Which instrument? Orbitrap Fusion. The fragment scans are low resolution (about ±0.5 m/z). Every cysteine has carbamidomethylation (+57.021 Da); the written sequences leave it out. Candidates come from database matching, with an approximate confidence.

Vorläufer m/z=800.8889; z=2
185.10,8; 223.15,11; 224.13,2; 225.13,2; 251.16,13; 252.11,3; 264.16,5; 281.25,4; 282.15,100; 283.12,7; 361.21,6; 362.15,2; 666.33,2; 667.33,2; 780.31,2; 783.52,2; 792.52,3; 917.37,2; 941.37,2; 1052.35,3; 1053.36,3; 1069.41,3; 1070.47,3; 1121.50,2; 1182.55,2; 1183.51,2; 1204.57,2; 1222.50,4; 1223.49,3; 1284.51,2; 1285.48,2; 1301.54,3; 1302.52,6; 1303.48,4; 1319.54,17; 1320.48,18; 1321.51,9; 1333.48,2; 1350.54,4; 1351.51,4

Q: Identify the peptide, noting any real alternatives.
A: HLQTGENHTSVDPR(+10) (99%)

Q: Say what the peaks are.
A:
* 185.10 = y1
* 223.15 = a2
* 251.16 = b2
* 264.16 = y2-H2O
* 282.15 = y2
* 361.21 = b3-H2O
* 780.31 = b7
* 1121.50 = y10
* 1222.50 = y11
* 1223.49 = y11 iso1
* 1301.54 = b12-H2O
* 1302.52 = b12-NH3
* 1303.48 = b12-NH3 iso1
* 1319.54 = b12
* 1350.54 = y12
* 1351.51 = y12 iso1

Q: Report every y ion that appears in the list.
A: y1, y2, y10, y11 and y12.

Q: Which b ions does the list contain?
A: b2, b7 and b12.